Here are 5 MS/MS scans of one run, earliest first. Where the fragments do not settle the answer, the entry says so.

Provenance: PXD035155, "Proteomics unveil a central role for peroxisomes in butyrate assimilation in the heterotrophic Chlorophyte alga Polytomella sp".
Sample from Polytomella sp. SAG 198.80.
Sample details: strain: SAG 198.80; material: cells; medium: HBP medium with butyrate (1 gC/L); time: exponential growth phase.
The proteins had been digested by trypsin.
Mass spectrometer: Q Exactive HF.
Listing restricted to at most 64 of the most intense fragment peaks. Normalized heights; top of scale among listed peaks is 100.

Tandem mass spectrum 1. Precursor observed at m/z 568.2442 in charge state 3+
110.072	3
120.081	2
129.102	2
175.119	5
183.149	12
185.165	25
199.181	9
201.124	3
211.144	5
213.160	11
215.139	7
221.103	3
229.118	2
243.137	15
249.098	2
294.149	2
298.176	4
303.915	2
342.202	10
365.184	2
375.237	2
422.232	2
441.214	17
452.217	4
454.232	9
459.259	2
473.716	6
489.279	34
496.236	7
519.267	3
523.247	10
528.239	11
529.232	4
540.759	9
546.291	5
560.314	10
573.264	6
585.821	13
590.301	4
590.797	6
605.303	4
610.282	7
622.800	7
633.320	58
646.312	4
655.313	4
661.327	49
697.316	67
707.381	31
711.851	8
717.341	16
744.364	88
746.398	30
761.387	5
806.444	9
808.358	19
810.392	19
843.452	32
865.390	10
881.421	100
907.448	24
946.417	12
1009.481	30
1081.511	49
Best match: not identified

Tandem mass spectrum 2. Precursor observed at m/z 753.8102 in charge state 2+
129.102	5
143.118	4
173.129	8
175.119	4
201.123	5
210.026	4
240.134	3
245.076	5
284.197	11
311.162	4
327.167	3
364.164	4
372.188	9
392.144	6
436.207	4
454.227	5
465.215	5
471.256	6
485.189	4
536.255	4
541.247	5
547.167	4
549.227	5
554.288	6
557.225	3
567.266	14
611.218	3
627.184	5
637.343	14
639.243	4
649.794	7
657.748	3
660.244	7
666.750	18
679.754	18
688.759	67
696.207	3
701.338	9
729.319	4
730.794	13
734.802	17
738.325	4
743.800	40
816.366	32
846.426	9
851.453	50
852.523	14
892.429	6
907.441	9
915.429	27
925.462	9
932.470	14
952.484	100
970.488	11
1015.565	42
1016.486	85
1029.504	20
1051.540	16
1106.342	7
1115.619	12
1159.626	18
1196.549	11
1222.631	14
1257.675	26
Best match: unidentified

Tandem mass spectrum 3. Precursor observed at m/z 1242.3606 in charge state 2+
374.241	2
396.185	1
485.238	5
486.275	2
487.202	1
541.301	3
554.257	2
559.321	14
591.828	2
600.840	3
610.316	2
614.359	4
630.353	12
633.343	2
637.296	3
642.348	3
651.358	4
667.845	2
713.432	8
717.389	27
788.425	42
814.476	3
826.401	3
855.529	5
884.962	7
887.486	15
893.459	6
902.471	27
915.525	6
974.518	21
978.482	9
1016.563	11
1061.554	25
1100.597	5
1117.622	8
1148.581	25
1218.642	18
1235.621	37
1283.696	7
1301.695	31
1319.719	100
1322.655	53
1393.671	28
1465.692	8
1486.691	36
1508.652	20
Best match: not identified

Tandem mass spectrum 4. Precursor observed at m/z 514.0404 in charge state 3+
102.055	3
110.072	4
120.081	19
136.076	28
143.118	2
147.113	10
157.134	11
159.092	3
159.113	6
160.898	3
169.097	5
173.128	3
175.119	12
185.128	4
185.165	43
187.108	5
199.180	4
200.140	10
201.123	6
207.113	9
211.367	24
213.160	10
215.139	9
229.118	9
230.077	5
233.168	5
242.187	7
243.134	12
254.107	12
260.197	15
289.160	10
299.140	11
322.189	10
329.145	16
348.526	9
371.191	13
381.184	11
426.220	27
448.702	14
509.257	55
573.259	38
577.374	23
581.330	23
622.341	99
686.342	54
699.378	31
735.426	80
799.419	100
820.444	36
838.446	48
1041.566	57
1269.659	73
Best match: unassigned

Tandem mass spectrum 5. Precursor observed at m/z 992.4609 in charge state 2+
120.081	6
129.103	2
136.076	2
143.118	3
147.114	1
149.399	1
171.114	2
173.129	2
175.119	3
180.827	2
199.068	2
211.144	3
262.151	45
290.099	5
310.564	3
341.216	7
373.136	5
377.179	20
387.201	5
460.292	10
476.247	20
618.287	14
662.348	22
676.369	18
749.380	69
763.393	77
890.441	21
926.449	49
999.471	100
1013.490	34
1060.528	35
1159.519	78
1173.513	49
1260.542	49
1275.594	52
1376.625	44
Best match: unassigned